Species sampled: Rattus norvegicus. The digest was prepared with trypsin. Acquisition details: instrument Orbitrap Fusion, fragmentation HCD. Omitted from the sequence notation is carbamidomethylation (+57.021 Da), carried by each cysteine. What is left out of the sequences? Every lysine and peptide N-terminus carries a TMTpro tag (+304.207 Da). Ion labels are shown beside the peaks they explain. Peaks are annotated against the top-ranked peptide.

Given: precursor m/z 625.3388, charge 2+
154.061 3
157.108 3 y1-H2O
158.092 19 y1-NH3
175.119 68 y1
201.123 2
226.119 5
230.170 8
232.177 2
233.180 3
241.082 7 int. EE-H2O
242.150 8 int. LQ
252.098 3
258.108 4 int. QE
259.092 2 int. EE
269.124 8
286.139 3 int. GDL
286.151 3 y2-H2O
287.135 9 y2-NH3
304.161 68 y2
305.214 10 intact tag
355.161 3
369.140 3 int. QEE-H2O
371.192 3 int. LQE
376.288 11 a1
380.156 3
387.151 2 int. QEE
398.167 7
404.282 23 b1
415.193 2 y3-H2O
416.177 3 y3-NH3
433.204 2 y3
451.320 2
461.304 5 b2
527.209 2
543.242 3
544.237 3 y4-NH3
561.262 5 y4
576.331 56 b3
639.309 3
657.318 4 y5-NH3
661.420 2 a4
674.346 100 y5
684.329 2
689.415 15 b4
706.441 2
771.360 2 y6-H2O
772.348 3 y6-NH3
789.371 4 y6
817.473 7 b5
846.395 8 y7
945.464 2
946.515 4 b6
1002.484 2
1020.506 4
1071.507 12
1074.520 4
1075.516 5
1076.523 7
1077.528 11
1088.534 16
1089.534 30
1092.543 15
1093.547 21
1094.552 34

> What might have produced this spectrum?
* VGDLQEER, probability 99%

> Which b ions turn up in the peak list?
b1, b2, b3, b4, b5 and b6.